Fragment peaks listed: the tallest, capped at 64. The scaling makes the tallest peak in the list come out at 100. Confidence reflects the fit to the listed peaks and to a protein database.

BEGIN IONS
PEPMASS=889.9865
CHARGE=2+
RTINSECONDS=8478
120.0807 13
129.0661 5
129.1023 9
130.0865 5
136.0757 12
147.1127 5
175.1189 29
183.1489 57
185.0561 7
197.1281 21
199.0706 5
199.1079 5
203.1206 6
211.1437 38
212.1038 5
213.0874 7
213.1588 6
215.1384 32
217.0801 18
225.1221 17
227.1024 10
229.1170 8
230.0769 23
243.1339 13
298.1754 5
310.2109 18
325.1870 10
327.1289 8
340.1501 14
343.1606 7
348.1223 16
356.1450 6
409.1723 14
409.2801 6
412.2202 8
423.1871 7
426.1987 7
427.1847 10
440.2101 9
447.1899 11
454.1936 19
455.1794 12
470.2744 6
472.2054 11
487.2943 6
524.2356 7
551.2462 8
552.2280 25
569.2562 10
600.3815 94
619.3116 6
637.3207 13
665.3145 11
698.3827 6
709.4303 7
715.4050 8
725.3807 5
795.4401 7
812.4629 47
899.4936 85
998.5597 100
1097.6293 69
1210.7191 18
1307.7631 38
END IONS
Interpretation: ELDNPIVVSPDIGGVVR
Probability: 99%
Molecular formula: C78H131N21O26
Error: +0.6 ppm
Explained intensity: 78%
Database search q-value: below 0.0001
From protein: Ribose-phosphate pyrophosphokinase (prsA, B4EVR3)
Location: 160-176
Precursor neutral mass: 1777.958 Da
Residues the ladder does not order: E1-L2, D3-N4, G13-V16
Peak labels:
175.1189,y1
183.1489,int(PI-CO)
211.1437,int(PI)
212.1038,int(NP)
213.0874,int(PD)
213.1588,int(IV)
215.1384,a2
225.1221,b2-H2O
229.1170,int(LD)
230.0769,int(DN)
243.1339,b2
310.2109,int(PIV)
325.1870,int(NPI)
327.1289,int(DNP)
340.1501,b3-H2O
343.1606,int(LDN)
409.2801,int(PIVV)
440.2101,int(LDNP)
454.1936,b4-H2O
455.1794,b4-NH3
470.2744,y5-NH3
472.2054,b4
487.2943,y5
551.2462,b5-H2O
552.2280,b5-NH3
569.2562,b5
600.3815,y6
665.3145,b6-NH3
698.3827,y7-NH3
715.4050,y7
795.4401,y8-NH3
812.4629,y8
899.4936,y9
998.5597,y10
1097.6293,y11
1210.7191,y12
1307.7631,y13

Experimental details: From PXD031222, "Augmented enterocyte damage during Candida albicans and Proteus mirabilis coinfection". Species in the dataset: Candida albicans and Proteus mirabilis HI4320. Sample details: strain: HI4320; medium: KBM cell culture medium; treatment: none (unconditioned medium); time: 5 h. For digestion, trypsin was used. Run on Q Exactive HF.